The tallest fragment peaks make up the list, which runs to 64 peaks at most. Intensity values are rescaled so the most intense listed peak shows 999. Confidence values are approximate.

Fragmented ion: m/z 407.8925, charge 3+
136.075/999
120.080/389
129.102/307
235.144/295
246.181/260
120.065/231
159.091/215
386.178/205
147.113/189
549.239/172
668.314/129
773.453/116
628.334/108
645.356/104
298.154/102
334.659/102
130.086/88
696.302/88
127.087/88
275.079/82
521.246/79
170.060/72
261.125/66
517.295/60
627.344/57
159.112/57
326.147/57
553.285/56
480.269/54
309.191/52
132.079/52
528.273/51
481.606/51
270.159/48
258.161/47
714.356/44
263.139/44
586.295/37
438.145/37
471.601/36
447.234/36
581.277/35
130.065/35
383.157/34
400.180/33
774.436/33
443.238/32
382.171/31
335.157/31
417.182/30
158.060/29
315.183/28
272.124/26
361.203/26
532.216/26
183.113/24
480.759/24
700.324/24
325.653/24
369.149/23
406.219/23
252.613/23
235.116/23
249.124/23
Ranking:
#1 YVWKQGVDVK 99%
Mods: none | Molecular formula: C58H88N14O15 | Calculated mass: 1220.6554 Da | Matched intensity: 50% | Bonds covered: 6 of 9 | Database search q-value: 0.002 | Protein match: Platelet glycoprotein Ib alpha chain (GP1BA, P07359) | Protein positions: 244-253 | Taxon: Homo sapiens | Cleavage: one end was not made by the enzyme
Peak identities:
136.075/999 = imm(Y)
120.080/389 = unassigned
129.102/307 = y1-H2O
235.144/295 = a2
246.181/260 = y2
120.065/231 = unassigned
159.091/215 = imm(W)
386.178/205 = unassigned
147.113/189 = y1
549.239/172 = unassigned
668.314/129 = unassigned
773.453/116 = y7
628.334/108 = y6-NH3
645.356/104 = y6
298.154/102 = unassigned
334.659/102 = unassigned
130.086/88 = y1-NH3
696.302/88 = unassigned
127.087/88 = unassigned
275.079/82 = unassigned
521.246/79 = unassigned
170.060/72 = unassigned
261.125/66 = unassigned
517.295/60 = y5
627.344/57 = y6-H2O
159.112/57 = unassigned
326.147/57 = unassigned
553.285/56 = unassigned
480.269/54 = y8++
309.191/52 = unassigned
132.079/52 = unassigned
528.273/51 = unassigned
481.606/51 = unassigned
270.159/48 = unassigned
258.161/47 = unassigned
714.356/44 = unassigned
263.139/44 = b2
586.295/37 = unassigned
438.145/37 = unassigned
471.601/36 = unassigned
447.234/36 = unassigned
581.277/35 = unassigned
130.065/35 = unassigned
383.157/34 = unassigned
400.180/33 = int. QGVD
774.436/33 = unassigned
443.238/32 = int. WKQ
382.171/31 = unassigned
335.157/31 = unassigned
417.182/30 = unassigned
158.060/29 = unassigned
315.183/28 = int. WK
272.124/26 = int. GVD
361.203/26 = unassigned
532.216/26 = unassigned
183.113/24 = unassigned
480.759/24 = unassigned
700.324/24 = unassigned
325.653/24 = unassigned
369.149/23 = unassigned
406.219/23 = unassigned
252.613/23 = unassigned
235.116/23 = unassigned
249.124/23 = unassigned

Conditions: The biological source of the sample is Homo sapiens. The sample: material: L-PRF conditioned medium; extract: conditioned medium, 3 kDa ultrafiltration. The digestion used trypsin. The spectra come from LTQ Orbitrap Elite, and fragmentation was by HCD.